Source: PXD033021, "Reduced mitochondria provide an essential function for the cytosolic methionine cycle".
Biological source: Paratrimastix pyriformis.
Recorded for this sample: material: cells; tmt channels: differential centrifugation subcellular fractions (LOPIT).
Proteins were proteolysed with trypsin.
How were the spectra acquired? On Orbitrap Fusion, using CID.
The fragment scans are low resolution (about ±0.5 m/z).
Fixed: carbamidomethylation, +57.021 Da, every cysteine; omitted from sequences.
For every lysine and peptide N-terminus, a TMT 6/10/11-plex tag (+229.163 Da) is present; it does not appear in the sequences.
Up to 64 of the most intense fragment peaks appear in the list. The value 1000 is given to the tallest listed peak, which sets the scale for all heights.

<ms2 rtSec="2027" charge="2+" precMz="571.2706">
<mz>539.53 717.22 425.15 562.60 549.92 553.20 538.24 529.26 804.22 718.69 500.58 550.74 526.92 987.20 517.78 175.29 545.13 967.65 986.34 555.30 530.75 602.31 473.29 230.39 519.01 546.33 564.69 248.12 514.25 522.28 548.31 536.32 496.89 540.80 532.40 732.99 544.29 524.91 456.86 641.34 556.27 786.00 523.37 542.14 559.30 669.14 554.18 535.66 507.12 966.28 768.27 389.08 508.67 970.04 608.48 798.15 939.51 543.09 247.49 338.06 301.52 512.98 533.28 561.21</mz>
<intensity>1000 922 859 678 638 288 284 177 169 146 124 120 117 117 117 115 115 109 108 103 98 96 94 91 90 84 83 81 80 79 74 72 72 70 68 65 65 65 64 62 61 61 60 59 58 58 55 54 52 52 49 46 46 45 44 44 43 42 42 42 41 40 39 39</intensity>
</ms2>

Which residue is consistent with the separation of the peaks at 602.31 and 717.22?
It works out to 114.91, which fits aspartate (D) (residue mass 115.03).

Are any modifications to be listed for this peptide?
No, nothing to report.

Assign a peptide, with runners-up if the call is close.
NEEDSYR
Match probability: 98%

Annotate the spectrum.
175.29 y1 | 338.06 y2 | 425.15 y3 | 473.29 b2 | 522.28 y4-H2O | 562.60 precursor-H2O^2 | 602.31 b3 | 717.22 b4 | 804.22 b5 | 967.65 b6